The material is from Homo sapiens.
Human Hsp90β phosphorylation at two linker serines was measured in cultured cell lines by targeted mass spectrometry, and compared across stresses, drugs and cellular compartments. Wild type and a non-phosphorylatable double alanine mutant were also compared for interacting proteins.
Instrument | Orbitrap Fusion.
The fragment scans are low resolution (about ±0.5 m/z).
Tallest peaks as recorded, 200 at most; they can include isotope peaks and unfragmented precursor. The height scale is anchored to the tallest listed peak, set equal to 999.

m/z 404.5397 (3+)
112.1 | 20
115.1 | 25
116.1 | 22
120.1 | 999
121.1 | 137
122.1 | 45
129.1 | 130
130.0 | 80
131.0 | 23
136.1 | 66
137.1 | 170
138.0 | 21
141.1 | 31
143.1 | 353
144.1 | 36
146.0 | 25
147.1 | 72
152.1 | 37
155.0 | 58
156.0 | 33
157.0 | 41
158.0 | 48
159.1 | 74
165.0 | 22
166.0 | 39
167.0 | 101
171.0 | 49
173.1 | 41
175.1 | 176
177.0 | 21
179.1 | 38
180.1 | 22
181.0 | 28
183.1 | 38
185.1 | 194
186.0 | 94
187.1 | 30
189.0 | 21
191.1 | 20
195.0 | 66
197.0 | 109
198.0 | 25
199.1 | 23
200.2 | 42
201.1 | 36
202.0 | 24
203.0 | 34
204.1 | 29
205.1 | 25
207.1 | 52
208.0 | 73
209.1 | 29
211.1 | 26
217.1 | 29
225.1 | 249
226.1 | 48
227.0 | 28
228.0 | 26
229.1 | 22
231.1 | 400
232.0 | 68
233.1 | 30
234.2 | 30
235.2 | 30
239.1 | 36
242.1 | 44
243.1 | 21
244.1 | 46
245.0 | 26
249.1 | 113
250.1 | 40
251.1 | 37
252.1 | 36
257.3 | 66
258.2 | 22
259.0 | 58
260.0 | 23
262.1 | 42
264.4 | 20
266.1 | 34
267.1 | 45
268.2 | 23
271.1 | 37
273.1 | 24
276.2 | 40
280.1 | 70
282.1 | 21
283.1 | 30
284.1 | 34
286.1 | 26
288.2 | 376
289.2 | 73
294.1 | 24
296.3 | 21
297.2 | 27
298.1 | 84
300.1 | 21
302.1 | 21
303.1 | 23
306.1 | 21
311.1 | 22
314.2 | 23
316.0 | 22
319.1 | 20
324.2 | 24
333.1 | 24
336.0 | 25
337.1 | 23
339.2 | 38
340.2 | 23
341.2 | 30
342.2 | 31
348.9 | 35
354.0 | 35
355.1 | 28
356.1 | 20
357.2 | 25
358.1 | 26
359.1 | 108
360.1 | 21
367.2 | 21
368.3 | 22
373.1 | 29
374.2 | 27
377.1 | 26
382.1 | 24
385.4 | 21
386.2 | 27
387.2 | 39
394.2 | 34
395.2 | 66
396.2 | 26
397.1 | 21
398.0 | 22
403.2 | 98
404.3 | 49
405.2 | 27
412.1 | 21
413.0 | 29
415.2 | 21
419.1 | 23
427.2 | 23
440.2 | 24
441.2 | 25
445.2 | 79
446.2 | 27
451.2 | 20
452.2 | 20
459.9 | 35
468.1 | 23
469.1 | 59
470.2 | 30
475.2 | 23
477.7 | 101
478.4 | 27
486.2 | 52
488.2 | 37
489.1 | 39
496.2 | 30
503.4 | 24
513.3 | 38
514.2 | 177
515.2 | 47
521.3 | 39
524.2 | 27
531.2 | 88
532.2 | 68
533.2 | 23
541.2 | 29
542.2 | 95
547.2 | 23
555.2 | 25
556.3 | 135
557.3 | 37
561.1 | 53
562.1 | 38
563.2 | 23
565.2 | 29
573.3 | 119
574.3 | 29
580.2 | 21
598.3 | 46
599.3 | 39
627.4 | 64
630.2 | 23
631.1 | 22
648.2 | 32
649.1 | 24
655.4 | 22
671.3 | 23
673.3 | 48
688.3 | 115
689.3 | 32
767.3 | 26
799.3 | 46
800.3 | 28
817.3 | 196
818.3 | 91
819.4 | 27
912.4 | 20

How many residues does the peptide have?
Residues: 10.

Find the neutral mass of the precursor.
In daltons, 1210.597, from (m/z − 1.00728) × 3.

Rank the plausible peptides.
AVSHEDQFLR[+10.0083], probability 99%

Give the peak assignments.
120.1	imm. F
143.1	a2
167.0	y1-H2O
185.1	y1
298.1	y2
477.7	y7 2+
514.2	b9 2+
524.2	b5
556.3	y4-NH3
557.3	y4-NH3 13C
573.3	y4
574.3	y4 13C
688.3	y5
689.3	y5 13C
767.3	b7
817.3	y6
818.3	y6 13C

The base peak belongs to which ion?
The m/z 120.1 peak is imm. F, meaning the immonium ion of phenylalanine.

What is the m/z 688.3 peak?
Peak m/z 688.3 -> y5: the last 5 residues (DQFLR), charge 1+.

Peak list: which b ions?
b5, b7 and b9.